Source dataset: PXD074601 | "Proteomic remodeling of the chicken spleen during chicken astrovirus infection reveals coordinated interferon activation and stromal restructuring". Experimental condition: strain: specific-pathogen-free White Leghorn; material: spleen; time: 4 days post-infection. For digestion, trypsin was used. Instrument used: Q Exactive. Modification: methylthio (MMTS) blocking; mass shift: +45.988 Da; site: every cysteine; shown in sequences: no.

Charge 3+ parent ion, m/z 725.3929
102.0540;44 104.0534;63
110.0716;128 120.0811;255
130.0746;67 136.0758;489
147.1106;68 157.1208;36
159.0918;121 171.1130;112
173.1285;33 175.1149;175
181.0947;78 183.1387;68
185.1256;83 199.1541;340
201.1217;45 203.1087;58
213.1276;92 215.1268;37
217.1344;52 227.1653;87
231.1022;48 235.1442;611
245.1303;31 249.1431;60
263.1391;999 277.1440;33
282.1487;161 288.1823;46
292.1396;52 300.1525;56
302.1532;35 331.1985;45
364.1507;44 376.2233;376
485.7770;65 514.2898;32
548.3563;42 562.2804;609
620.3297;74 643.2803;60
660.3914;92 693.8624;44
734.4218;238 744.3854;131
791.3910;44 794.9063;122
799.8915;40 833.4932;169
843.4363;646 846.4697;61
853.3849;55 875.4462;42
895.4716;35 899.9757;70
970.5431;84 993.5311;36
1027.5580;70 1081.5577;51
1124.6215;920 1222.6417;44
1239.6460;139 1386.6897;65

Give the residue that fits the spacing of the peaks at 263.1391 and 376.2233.
Subtraction gives 113.0842, which matches the residue mass of leucine or isoleucine (L/I) (113.0841).

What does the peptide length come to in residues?
Residues: 19.

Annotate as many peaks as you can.
m/z 263.1391: b2
m/z 1124.6215: y10
m/z 843.4363: y15^2
m/z 235.1442: a2
m/z 136.0758: imm. Y
m/z 376.2233: b3
m/z 120.0811: imm. F
m/z 734.4218: y6
m/z 833.4932: y7
m/z 1239.6460: y11
m/z 744.3854: y13^2
m/z 110.0716: imm. H
m/z 794.9063: y14^2
m/z 970.5431: y8
m/z 620.3297: y11^2
m/z 1027.5580: y9
m/z 899.9757: y16^2
m/z 485.7770: y8^2
m/z 292.1396: int PGH
m/z 693.8624: y12^2
m/z 102.0540: imm. E
m/z 364.1507: int TFD
m/z 548.3563: y4
m/z 514.2898: y9^2
m/z 245.1303: b2-H2O

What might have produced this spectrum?
YVIIPTTFDPGHVGEFLLR (99%)

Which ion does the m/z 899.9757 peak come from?
The ion observed at m/z 899.9757 is y16^2. It represents the last 16 residues (IPTTFDPGHVGEFLLR), charge 2+.

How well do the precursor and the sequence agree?
Compared with the calculated m/z (725.3930), the error amounts to -0.1 ppm.

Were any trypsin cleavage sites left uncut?
No site was missed.